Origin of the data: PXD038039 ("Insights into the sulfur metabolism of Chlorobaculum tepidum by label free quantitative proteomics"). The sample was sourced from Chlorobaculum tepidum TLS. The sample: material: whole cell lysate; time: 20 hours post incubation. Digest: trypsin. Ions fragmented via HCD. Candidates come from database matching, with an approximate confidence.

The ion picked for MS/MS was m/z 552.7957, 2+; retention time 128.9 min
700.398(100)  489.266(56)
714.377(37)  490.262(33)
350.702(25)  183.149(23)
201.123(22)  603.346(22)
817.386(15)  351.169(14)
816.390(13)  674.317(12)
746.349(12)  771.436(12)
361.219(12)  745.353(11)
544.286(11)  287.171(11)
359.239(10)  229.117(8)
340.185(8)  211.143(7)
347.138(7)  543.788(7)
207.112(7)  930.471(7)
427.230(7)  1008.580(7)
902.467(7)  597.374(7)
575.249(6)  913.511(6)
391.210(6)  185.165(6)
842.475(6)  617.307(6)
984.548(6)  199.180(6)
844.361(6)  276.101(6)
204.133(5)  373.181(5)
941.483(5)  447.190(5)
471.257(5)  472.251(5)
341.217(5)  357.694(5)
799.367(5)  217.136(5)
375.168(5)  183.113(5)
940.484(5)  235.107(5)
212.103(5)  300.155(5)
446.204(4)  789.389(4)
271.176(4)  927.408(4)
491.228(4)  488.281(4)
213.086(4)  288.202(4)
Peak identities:
288.202 y2
359.239 y3
488.281 y4
714.377 y6
357.694 y6^2
235.107 b2
391.210 b3
617.307 b5
746.349 b6
817.386 b7
930.471 b8
271.176 y2-17
471.257 y4-17
427.230 y7-17^2
940.484 y8-17
300.155 b5-18^2
799.367 b7-18
207.112 a2
789.389 a7
543.788 prec-18^2
544.286 prec-17^2
941.483 y8-17 isotope
Best hit: FSRPEEALR
Chance of being right: 99%
Mods: none; Formula: C48H77N15O15; Calculated mass: 1103.5724 Da; Error: +4.1 ppm; Bonds covered: 6 of 8; Source protein: Thioredoxin (CT1215, Q8KD40); Protein's organism: Chlorobaculum tepidum; Neutral mass: 1103.577 Da; Termini: one end was not made by the enzyme; Order not fixed by the main ion series: F1-S2, P4-E5